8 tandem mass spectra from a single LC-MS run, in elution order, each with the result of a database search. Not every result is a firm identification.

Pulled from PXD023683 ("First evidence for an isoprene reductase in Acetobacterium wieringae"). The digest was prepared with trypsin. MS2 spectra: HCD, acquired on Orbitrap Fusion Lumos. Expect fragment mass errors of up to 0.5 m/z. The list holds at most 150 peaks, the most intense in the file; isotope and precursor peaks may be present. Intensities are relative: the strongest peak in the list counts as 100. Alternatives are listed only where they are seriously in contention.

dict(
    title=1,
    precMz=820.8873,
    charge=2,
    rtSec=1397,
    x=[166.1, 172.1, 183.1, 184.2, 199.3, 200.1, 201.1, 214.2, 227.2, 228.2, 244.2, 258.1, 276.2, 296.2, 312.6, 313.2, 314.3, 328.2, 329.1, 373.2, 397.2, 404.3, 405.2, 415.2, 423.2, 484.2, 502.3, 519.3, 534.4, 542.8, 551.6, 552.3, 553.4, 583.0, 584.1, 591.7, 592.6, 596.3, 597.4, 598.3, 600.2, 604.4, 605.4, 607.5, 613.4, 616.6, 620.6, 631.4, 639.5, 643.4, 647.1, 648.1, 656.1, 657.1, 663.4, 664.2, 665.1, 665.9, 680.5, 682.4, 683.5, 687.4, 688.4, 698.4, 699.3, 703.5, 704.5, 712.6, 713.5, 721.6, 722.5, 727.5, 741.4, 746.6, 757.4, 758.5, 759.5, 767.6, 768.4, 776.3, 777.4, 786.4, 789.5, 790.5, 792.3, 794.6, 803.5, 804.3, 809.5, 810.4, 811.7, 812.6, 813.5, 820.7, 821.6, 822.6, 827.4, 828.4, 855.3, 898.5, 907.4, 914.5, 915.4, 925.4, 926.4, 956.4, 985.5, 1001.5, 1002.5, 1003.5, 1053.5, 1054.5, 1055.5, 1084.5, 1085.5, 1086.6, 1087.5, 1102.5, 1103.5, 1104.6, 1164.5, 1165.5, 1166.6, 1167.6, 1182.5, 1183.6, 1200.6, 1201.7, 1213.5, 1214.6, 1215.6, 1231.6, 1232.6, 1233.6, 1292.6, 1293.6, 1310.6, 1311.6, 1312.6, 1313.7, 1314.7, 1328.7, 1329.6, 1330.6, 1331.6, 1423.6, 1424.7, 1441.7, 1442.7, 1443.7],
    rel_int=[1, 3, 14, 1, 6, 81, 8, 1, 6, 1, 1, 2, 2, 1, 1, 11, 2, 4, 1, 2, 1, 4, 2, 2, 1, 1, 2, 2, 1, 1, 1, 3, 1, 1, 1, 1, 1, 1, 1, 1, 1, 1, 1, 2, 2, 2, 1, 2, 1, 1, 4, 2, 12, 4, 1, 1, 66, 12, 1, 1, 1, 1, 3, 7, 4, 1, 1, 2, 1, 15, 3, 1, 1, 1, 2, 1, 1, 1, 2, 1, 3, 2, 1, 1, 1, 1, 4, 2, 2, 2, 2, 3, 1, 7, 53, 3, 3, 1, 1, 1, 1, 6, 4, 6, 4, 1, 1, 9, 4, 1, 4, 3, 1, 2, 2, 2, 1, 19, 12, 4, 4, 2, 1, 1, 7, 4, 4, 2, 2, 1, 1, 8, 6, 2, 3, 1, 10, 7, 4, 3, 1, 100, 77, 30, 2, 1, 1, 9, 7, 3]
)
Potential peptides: unassigned
Observed mass: 1639.760 Da

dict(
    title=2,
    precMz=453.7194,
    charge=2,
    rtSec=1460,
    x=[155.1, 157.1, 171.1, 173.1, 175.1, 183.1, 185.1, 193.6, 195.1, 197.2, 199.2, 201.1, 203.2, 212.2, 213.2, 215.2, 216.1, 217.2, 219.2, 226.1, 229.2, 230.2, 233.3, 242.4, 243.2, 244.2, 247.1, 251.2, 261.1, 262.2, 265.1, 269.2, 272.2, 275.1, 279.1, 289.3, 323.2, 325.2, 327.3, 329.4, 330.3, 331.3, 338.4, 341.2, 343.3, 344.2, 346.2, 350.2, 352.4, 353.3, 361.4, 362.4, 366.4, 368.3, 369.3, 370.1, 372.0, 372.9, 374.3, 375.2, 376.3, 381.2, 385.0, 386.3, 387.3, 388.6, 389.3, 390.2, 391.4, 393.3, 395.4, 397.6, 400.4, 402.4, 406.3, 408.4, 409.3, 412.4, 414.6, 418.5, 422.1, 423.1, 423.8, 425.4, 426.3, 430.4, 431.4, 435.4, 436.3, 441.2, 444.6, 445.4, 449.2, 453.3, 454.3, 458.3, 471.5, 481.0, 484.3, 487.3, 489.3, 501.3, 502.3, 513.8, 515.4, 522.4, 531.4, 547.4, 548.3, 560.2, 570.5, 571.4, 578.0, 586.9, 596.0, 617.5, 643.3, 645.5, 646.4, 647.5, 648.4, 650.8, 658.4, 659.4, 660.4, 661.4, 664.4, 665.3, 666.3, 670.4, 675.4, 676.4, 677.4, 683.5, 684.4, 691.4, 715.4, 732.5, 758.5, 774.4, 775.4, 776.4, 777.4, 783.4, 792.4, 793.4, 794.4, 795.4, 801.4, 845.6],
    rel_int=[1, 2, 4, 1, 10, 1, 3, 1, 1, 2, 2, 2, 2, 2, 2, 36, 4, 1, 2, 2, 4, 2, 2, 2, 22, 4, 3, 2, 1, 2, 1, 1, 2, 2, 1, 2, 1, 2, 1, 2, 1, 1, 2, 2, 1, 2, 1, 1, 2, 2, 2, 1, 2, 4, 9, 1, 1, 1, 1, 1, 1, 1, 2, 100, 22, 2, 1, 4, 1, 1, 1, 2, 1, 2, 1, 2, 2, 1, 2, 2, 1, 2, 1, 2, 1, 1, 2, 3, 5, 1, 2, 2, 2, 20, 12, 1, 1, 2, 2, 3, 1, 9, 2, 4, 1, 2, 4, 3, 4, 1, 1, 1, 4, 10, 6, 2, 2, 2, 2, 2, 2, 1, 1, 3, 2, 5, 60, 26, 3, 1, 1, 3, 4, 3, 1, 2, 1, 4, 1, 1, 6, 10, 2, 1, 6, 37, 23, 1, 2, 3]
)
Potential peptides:
1. IEYDPNR (0.95)
Chemical formula: C39H59N11O14
Calculated mass: 905.4243 Da
Observed mass: 905.424 Da
Order taken from the database: P5-N6
Ions assigned: 175.1 = y1, 386.3 = y3, 501.3 = y4, 251.2 = y4^2+, 664.4 = y5, 793.4 = y6, 243.2 = b2, 272.2 = y2-17, 368.3 = y3-18, 369.3 = y3-17, 484.3 = y4-17, 775.4 = y6-18, 776.4 = y6-17, 215.2 = a2, 370.1 = y3-17 isotope, 387.3 = y3 isotope, 502.3 = y4 isotope, 665.3 = y5 isotope, 777.4 = y6-17 isotope, 794.4 = y6 isotope

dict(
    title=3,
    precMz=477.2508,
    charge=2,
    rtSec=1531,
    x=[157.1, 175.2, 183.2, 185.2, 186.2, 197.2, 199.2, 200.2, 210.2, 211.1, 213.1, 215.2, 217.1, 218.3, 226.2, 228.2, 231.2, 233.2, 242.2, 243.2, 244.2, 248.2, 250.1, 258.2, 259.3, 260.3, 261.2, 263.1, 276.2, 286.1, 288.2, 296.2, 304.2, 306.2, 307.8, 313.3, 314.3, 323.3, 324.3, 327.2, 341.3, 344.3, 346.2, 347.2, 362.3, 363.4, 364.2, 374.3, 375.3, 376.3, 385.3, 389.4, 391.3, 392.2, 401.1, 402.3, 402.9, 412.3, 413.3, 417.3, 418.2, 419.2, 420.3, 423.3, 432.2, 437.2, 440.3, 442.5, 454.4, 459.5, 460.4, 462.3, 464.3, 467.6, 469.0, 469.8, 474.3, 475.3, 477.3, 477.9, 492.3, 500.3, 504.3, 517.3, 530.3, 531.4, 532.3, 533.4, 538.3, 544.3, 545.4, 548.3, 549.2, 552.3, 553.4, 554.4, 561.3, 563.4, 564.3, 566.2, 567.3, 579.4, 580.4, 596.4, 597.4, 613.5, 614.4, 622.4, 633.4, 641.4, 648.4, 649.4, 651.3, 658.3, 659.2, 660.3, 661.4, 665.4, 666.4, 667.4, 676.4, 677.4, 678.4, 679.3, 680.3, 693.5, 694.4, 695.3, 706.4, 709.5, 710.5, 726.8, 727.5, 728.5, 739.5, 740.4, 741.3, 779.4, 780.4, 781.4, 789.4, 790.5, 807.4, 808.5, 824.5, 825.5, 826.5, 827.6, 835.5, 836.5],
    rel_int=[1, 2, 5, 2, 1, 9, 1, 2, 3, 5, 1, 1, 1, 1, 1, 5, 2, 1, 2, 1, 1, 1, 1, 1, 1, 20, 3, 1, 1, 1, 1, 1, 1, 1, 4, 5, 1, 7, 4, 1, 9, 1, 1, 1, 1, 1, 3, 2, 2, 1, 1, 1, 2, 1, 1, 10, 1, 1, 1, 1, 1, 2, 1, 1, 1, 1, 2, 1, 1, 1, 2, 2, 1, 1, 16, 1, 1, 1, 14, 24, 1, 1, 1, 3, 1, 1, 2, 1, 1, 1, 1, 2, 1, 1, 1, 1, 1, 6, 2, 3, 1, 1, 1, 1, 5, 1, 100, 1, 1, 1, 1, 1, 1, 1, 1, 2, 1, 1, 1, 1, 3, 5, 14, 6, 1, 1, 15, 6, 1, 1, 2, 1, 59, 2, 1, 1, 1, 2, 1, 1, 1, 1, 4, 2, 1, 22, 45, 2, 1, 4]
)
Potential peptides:
1. KFDTSDLK (0.99)
Chemical formula: C42H68N10O15
Calculated mass: 952.4866 Da
Observed mass: 952.487 Da
Order taken from the database: T4-D6, L7-K8
Ions assigned: 260.3 = y2, 563.4 = y5, 678.4 = y6, 825.5 = y7, 391.3 = b3, 694.4 = b6, 242.2 = y2-18, 676.4 = b6-18, 677.4 = b6-17, 392.2 = b3 isotope, 564.3 = y5 isotope, 679.3 = y6 isotope, 695.3 = b6 isotope

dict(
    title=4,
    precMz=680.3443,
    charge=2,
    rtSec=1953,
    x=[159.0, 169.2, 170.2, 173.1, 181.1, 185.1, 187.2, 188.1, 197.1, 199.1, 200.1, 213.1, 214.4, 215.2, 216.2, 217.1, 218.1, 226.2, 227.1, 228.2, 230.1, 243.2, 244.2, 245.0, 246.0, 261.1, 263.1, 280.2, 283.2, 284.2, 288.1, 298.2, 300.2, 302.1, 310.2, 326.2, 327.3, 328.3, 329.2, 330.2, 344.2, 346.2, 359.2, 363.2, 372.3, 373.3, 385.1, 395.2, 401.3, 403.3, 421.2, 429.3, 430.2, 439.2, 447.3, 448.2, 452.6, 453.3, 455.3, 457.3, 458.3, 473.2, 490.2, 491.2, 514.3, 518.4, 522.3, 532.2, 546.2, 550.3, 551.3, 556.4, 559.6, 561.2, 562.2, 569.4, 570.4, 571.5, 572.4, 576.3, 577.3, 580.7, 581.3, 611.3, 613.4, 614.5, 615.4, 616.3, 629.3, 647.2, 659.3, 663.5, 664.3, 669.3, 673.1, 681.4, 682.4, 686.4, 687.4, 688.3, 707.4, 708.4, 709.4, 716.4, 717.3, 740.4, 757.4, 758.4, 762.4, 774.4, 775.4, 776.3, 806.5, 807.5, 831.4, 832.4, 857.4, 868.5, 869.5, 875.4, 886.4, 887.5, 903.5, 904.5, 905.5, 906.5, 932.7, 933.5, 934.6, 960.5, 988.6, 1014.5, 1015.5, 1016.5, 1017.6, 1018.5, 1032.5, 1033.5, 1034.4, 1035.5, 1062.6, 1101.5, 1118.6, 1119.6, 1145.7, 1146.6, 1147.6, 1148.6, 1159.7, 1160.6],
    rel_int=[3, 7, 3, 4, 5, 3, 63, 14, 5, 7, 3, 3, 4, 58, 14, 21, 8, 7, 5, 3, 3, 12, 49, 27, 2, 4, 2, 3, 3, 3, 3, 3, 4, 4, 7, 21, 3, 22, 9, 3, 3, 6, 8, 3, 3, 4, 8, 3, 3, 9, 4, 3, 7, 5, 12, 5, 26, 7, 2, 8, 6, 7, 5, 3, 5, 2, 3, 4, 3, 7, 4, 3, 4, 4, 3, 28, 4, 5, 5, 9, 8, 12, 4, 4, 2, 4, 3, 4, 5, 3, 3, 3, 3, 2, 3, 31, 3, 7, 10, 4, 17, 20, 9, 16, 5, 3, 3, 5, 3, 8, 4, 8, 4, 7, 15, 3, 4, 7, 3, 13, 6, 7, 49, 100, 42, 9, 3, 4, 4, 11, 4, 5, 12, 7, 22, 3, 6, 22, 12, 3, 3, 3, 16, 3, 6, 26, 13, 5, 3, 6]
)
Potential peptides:
1. TLLEPVMENDAK (0.98)
Chemical formula: C58H98N14O21S
Calculated mass: 1358.6752 Da
Observed mass: 1358.674 Da
Order taken from the database: T1-L2, N9-K12
Ions assigned: 447.3 = y4, 576.3 = y5, 707.4 = y6, 806.5 = y7, 903.5 = y8, 452.6 = y8^2+, 1032.5 = y9, 215.2 = b2, 328.3 = b3, 457.3 = b4, 1014.5 = y9-18, 1015.5 = y9-17, 197.1 = b2-18, 310.2 = b3-18, 439.2 = b4-18, 187.2 = a2, 1016.5 = y9-17 isotope

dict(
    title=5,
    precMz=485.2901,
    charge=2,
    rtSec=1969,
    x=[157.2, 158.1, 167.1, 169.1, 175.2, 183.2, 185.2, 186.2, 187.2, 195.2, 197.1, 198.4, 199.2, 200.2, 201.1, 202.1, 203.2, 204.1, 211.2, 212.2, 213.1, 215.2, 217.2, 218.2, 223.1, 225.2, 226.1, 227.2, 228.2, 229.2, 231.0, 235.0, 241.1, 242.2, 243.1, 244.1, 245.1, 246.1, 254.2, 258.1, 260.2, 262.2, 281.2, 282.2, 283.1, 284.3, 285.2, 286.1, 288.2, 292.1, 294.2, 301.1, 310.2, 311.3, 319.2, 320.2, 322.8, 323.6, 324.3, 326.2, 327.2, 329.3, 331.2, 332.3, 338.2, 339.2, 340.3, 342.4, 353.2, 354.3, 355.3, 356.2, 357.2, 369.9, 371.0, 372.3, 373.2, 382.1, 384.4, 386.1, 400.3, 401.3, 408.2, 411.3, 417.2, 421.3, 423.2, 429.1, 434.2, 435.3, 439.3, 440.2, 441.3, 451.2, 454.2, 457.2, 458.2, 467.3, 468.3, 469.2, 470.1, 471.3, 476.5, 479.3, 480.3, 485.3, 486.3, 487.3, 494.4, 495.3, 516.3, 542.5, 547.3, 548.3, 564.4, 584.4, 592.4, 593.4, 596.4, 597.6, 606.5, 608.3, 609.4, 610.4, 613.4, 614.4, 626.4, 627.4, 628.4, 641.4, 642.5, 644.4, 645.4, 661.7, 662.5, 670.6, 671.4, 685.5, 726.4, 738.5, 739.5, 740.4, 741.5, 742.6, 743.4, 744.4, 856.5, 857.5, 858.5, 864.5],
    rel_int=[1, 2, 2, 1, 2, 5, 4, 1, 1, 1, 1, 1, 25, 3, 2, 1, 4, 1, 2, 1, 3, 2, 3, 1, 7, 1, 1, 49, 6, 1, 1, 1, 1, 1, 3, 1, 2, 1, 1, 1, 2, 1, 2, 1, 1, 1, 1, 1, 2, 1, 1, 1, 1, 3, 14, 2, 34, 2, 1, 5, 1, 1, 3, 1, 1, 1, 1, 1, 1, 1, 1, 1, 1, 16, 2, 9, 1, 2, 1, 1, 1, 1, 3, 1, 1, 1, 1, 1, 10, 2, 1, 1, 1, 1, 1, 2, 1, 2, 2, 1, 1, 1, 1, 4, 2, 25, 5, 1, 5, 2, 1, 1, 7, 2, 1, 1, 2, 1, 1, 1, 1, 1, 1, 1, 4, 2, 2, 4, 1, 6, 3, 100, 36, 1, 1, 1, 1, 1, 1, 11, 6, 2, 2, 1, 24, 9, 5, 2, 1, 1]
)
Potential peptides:
1. LLVPIDGSR (0.95)
Chemical formula: C43H76N12O13
Calculated mass: 968.5655 Da
Observed mass: 968.566 Da
Order taken from the database: G7-S8
Ions assigned: 175.2 = y1, 319.2 = y3, 434.2 = y4, 547.3 = y5, 644.4 = y6, 322.8 = y6^2+, 743.4 = y7, 372.3 = y7^2+, 856.5 = y8, 227.2 = b2, 326.2 = b3, 245.1 = y2-17, 626.4 = y6-18, 627.4 = y6-17, 199.2 = a2, 435.3 = y4 isotope, 548.3 = y5 isotope, 628.4 = y6-17 isotope, 645.4 = y6 isotope, 744.4 = y7 isotope, 857.5 = y8 isotope

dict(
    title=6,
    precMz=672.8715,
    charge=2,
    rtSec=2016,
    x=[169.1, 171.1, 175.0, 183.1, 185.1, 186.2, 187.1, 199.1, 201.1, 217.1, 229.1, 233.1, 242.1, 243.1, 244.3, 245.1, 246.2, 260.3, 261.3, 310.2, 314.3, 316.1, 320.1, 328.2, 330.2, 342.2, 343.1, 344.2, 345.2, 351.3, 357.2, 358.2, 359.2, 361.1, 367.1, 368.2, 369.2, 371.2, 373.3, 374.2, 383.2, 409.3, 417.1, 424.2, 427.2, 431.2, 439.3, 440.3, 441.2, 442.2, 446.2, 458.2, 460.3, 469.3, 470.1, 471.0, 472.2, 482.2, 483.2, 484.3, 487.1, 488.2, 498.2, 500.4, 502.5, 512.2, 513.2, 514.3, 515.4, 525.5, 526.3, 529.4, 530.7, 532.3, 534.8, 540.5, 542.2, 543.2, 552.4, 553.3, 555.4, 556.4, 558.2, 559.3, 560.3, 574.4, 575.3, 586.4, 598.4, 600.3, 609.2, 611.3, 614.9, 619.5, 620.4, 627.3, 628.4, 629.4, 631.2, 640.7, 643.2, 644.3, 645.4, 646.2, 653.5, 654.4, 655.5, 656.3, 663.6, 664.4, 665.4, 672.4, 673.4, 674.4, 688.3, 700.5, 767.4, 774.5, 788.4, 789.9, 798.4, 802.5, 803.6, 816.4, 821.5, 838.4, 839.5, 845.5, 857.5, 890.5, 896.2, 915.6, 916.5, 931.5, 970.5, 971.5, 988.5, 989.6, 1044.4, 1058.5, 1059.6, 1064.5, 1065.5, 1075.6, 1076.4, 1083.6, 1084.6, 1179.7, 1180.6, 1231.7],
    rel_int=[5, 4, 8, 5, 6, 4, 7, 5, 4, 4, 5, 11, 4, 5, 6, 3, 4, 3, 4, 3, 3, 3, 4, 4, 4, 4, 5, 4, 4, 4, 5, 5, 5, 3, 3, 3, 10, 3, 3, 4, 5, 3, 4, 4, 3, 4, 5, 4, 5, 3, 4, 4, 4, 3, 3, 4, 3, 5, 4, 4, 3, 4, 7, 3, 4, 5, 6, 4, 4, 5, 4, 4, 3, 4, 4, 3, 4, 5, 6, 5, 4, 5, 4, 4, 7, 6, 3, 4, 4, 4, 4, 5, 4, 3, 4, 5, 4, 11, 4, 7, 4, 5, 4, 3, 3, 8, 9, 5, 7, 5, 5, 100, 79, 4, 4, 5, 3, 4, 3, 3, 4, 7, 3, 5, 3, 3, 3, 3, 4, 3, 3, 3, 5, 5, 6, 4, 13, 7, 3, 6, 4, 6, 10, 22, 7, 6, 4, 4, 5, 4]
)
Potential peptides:
1. LGVSGENISEVIK (0.75)
2. anything else (0.25)
Observed mass: 1343.728 Da
Ions assigned: 260.3 = y2, 488.2 = y4, 688.3 = y6, 802.5 = y7, 931.5 = y8, 988.5 = y9, 1075.6 = y10, 1231.7 = y12, 171.1 = b2, 357.2 = b4, 543.2 = b6, 857.5 = b9, 1180.6 = b12-18, 663.6 = p-18^2+, 803.6 = y7 isotope, 989.6 = y9 isotope, 1076.4 = y10 isotope

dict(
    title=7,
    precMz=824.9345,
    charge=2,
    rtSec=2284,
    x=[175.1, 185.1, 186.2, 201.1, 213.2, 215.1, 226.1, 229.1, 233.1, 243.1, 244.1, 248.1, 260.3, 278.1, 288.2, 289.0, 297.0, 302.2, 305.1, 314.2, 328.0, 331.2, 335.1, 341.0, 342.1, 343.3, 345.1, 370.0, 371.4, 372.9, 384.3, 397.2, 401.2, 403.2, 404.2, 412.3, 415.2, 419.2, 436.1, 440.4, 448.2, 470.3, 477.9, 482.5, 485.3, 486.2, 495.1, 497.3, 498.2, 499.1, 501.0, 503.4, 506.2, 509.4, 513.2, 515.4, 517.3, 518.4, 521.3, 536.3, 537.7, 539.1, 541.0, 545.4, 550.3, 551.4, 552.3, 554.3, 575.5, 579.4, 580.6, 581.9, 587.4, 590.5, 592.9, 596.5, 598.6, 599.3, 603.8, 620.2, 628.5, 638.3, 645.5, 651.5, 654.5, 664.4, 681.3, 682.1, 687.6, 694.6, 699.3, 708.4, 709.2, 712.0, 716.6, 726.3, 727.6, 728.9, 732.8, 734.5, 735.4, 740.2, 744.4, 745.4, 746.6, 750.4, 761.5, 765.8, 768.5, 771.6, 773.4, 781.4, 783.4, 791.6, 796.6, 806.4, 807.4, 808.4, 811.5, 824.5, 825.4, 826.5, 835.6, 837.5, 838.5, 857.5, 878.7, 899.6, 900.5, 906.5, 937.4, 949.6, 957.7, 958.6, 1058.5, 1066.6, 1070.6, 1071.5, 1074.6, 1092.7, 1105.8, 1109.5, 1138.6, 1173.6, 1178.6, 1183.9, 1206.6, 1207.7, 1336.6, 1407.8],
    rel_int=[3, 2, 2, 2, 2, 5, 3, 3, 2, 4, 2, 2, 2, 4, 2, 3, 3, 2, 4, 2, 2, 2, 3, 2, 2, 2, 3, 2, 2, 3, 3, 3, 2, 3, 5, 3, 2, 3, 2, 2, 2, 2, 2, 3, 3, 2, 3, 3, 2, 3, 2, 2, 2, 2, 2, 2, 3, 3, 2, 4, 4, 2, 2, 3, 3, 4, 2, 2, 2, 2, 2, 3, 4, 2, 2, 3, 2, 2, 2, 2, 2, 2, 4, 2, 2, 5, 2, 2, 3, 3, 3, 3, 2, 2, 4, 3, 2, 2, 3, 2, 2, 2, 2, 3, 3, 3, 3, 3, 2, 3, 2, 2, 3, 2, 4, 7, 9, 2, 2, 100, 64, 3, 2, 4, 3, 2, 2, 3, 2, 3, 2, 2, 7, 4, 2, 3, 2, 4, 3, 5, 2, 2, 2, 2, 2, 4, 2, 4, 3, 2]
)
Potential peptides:
1. NYGMLIGEPTAELIK (0.80)
2. anything else (0.20)
Observed mass: 1647.854 Da
Ions assigned: 771.6 = y7, 957.7 = y9, 1070.6 = y10, 1183.9 = y11, 278.1 = b2, 335.1 = b3, 579.4 = b5, 878.7 = b8, 448.2 = b4-18

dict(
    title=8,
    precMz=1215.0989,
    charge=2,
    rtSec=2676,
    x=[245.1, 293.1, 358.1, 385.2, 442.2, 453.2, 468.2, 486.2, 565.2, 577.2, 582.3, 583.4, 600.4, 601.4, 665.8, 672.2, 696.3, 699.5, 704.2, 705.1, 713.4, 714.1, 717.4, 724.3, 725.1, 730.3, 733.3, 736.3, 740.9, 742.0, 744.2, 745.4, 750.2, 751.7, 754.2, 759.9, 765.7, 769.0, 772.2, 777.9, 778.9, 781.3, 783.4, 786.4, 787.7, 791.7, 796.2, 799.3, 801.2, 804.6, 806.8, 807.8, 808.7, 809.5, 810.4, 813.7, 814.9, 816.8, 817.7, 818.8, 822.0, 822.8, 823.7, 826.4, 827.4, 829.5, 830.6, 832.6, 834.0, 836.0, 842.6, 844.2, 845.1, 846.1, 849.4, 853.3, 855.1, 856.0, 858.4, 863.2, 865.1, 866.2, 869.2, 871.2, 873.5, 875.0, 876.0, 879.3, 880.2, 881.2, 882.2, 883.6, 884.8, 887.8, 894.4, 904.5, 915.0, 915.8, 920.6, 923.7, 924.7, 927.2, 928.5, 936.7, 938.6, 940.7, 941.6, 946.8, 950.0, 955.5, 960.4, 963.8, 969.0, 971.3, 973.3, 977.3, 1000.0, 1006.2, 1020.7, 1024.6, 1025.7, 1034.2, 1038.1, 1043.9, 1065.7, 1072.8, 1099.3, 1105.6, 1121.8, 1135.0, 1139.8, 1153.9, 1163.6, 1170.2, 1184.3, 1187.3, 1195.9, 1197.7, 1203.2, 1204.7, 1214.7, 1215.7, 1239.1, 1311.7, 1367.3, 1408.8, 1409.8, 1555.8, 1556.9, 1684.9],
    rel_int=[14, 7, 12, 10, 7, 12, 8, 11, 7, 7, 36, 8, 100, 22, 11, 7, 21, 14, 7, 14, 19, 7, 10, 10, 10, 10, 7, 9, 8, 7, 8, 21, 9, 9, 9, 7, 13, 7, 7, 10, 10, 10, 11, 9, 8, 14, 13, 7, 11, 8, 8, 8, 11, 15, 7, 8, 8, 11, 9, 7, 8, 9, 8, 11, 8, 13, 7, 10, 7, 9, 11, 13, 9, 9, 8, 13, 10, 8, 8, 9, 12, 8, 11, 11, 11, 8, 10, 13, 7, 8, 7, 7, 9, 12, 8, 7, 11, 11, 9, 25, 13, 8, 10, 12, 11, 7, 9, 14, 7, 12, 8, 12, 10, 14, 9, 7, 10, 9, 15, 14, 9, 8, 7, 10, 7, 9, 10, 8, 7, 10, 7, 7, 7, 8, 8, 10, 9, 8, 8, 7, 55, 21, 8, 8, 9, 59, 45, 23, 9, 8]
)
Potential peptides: unidentified
Observed mass: 2428.183 Da